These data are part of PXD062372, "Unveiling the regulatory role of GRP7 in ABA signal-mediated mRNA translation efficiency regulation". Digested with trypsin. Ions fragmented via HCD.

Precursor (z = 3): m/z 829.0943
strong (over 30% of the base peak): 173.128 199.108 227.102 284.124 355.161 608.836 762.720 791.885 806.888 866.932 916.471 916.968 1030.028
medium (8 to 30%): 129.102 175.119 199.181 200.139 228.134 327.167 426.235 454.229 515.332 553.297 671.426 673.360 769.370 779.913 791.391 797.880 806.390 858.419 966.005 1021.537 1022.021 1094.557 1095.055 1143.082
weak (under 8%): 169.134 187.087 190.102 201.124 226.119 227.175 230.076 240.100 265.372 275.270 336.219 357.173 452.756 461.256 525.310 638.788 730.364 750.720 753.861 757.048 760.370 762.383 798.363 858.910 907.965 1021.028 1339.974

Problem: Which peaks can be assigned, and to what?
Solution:
- 175.12: y1 +R
- 515.33: y5
- 671.43: y6 +R
- 336.22: y6²⁺
- 608.84: y11²⁺
- 673.36: y12²⁺ +E
- 779.91: y14²⁺ +NV
- 866.93: y15²⁺ +C(pam)
- 916.47: y16²⁺ +V
- 966.01: y17²⁺ +V
- 1030.03: y19²⁺ +GA
- 1094.56: y20²⁺ +E
- 1143.08: y21²⁺ +P
- 201.12: b2 +SI
- 858.42: y15-NH3²⁺
- 907.97: y16-NH3²⁺
- 1021.03: y19-H2O²⁺
- 173.13: a2
- 199.11: PE-CO internal
- 227.10: PE internal
- 228.13: GAV internal
- 284.12: PEG internal
- 355.16: PEGA internal
- 454.23: PEGAV internal
- 553.30: PEGAVV internal
- 916.97: y16²⁺ M+1
- 1021.54: y19-H2O²⁺ M+1

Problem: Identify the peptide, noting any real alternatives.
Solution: SIPEGAVVC(pam)NVEHHVGDRGVLAR [90%]